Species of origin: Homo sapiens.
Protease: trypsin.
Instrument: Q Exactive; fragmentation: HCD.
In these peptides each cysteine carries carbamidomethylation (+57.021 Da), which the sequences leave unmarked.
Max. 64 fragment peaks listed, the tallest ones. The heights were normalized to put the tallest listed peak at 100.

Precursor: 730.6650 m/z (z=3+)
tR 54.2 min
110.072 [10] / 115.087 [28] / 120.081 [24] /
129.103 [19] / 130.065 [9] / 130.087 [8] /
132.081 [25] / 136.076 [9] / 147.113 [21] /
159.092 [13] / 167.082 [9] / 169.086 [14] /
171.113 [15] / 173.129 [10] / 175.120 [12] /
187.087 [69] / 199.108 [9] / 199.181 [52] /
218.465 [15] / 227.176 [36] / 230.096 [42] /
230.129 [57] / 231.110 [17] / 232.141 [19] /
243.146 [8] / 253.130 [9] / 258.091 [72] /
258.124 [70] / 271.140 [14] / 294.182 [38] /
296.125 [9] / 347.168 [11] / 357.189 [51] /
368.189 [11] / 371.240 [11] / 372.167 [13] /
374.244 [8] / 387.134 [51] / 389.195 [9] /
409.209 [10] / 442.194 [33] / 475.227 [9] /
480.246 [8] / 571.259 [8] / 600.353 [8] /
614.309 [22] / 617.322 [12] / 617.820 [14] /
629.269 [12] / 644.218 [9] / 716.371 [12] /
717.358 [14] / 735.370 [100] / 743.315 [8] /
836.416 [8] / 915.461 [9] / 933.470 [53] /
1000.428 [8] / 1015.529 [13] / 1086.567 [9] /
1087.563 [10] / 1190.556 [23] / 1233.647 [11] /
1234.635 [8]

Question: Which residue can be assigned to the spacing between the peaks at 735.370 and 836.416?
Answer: The separation is 101.046, consistent with threonine (T) at residue mass 101.048.

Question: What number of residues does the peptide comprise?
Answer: It contains 18 residues.

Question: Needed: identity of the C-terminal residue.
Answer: Lysine (K).

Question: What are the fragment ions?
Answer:
147.113 y1+
294.182 y2+
409.209 y3+
480.246 y4+
735.370 y7+
368.189 y7++
836.416 y8+
933.470 y9+
1190.556 y11+
258.124 b2+
372.167 b3+
614.309 b4+
1000.428 b7+
129.103 y1-H2O+
130.087 y1-NH3+
717.358 y7-H2O+
915.461 y9-H2O+
230.129 a2+
387.134 internal-PCE
442.194 internal-PGTAD
629.269 internal-K[+114.0429]PCE
644.218 internal-PCEPC
120.081 F immonium
159.092 W immonium

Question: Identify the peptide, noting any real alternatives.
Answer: AWNK[+114.0429]PCEPCPTPGTADFK (99%)

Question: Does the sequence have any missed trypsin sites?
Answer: It has none.

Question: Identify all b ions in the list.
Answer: b2, b3, b4 and b7.

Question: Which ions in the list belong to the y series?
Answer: y1, y2, y3, y4, y7, y8, y9 and y11.

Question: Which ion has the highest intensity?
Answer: Assignment for m/z 735.370: y7+, i.e. the last 7 residues (PGTADFK), charge 1+.